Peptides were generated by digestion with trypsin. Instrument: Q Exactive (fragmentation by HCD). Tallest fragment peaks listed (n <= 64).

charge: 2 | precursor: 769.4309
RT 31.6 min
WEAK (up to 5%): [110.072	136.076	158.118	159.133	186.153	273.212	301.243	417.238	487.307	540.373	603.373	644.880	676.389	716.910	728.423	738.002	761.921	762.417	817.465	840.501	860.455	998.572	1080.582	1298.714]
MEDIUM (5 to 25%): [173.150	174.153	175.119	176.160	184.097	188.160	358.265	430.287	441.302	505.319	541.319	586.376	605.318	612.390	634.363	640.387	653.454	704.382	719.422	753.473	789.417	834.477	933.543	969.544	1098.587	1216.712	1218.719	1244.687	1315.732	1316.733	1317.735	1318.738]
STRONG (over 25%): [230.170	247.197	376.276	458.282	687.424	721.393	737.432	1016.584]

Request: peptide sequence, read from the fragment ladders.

The 2+ precursor ion, m/z 769.4309, has neutral mass 1536.847 Da.

y-ion ladder, read starting at the C-terminus, from H2O plus a proton (19.018):
y1 376.276: +357.258 = K(+229.16)
y2 505.319: +129.043 = E
y3 634.363: +129.044 = E
y4 721.393: +87.030 = S
y5 834.477: +113.084 = L/I
y6 933.543: +99.066 = V
y7 1080.582: +147.039 = M(+15.99)
From the last y ion to the intact peptide (MH+): 457.27 = a gap that could be D + L/I, or E + V, or M + P, after taking off the terminal +229.16

b series, read from the N-terminus, beginning at a proton (1.007):
b ion 458.282: +457.275 = a gap that could be D + L/I, or E + V, or M + P, after taking off the terminal +229.16
b ion 605.318: +147.036 = M(+15.99)
b ion 704.382: +99.064 = V
b ion 817.465: +113.083 = L/I

Result: <gap 457.275>M[Oxidation]VLSEEK[TMT6plex], incomplete where a mass is shown. Leu and Ile weigh the same, so both are written L.

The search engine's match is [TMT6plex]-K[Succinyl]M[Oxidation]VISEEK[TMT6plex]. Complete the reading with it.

[TMT6plex]-K[Succinyl] weighs 457.274, for the gap of 457.275.
The whole peptide comes to 1536.847 Da, against 1536.847 measured.

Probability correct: 0.90
Ion assignments: tag ion (230.170), y1-H2O (358.265), y1 (376.276), a1 (430.287), b1 (458.282), y2-H2O (487.307), y2 (505.319), b2-CH4SO (541.319), b2 (605.318), y3 (634.363), b3-CH4SO (640.387), a3 (676.389), b3 (704.382), y4 (721.393), prec-CH4SO^2 (737.432), b4-CH4SO (753.473), b4 (817.465), y5 (834.477), b5-CH4SO (840.501), y6 (933.543), b6-CH4SO (969.544), y7-CH4SO (1016.584), y7 (1080.582), b7-CH4SO (1098.587)